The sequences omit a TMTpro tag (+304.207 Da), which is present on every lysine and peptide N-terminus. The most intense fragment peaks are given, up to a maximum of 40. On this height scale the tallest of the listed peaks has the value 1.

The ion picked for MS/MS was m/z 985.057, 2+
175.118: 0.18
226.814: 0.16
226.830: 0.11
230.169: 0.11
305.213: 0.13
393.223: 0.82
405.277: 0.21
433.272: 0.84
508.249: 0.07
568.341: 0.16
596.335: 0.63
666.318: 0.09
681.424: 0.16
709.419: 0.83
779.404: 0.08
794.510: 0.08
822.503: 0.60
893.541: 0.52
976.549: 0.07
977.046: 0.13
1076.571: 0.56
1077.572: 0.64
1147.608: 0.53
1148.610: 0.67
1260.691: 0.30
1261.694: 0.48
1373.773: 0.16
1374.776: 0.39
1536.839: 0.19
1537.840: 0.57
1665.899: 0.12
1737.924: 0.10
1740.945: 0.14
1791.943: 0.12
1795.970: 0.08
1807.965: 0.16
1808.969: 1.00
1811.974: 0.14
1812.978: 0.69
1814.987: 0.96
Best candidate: QYLIAPSILSADFAR
ID confidence: confident, 99%
Modifications: only the fixed ones | Chemical formula: C85[13C]7H146N20[15N]2O25 | Calculated mass: 1968.1005 Da | Bond coverage: 10 of 14 | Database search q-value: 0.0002 | Neutral mass: 1968.099 Da | Stretches of unproven order: P6-I8, S10-A11, F13-A14
Matched peaks: 175.118 y1, 305.213 cleaved tag, 393.223 y3, 405.277 a1, 433.272 b1, 508.249 y4, 568.341 a2, 596.335 b2, 666.318 y6, 681.424 a3, 709.419 b3, 779.404 y7, 794.510 a4, 822.503 b4, 893.541 b5, 976.549 prec-NH3^2, 977.046 prec-NH3^2+i, 1076.571 y10, 1077.572 y10+i, 1147.608 y11, 1148.610 y11+i, 1260.691 y12, 1373.773 y13, 1536.839 y14

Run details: enzyme=trypsin. MS used: Orbitrap Fusion Lumos.